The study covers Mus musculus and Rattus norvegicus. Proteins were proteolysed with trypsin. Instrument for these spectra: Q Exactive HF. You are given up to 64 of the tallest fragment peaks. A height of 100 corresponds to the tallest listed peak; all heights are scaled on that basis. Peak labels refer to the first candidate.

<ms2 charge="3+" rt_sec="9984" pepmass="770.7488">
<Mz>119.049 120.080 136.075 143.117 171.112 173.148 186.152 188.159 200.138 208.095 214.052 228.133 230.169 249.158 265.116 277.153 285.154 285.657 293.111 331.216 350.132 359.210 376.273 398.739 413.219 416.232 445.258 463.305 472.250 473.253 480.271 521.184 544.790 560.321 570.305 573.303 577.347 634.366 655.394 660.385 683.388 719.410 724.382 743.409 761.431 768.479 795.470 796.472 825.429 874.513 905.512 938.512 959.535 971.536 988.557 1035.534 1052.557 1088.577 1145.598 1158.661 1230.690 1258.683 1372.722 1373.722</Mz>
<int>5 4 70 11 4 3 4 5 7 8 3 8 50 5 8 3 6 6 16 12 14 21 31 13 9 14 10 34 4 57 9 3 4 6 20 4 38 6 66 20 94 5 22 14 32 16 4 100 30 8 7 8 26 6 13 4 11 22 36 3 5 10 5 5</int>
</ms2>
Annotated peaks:
| m/z | ion |
|---|---|
| 376.273 | y1 +K[+229.1629] |
| 463.305 | y2 +S |
| 577.347 | y3 +N |
| 724.382 | y4 +M[+15.9949] |
| 825.429 | y5 +T |
| 413.219 | y5^2 |
| 938.512 | y6 +L |
| 1052.557 | y7 +N |
| 359.210 | b1 +[+229.1629]-E |
| 416.232 | b2 +G |
| 473.253 | b3 +G |
| 570.305 | b4 +P |
| 683.388 | b5 +L |
| 796.472 | b6 +L |
| 959.535 | b7 +Y |
| 1088.577 | b8 +E |
| 1145.598 | b9 +G |
| 1258.683 | b10 +I |
| 1372.722 | b11 +N |
| 560.321 | y3-17 |
| 660.385 | y4-64 |
| 761.431 | y5-64 |
| 874.513 | y6-64 |
| 988.557 | y7-64 |
| 1035.534 | y7-17 |
| 1158.661 | y9-64 |
| 331.216 | a1 |
| 445.258 | a3 |
| 655.394 | a5 |
| 768.479 | a6 |
| 1230.690 | a10 |
| 143.117 | int(GI-28) |
| 171.112 | int(GI) |
| 200.138 | int(IN-28) |
| 228.133 | int(IN) |
| 249.158 | int(LY-28) |
| 265.116 | int(YE-28) |
| 277.153 | int(LY) |
| 285.154 | int(GIN) |
| 293.111 | int(YE) |
| 350.132 | int(YEG) |
| 136.075 | Y immonium |
| 230.169 | tag ion |
| 1373.722 | b11 isotope |
Match: [+229.1629]-EGGPLLYEGINLTM[+15.9949]NSK[+229.1629] (confidence 99%)
Theoretical neutral mass: 2309.2343 Da
Share of listed intensity explained: 89%
Bond coverage: 16 of 16
Neutral mass: 2309.225 Da
Stretches of unproven order: none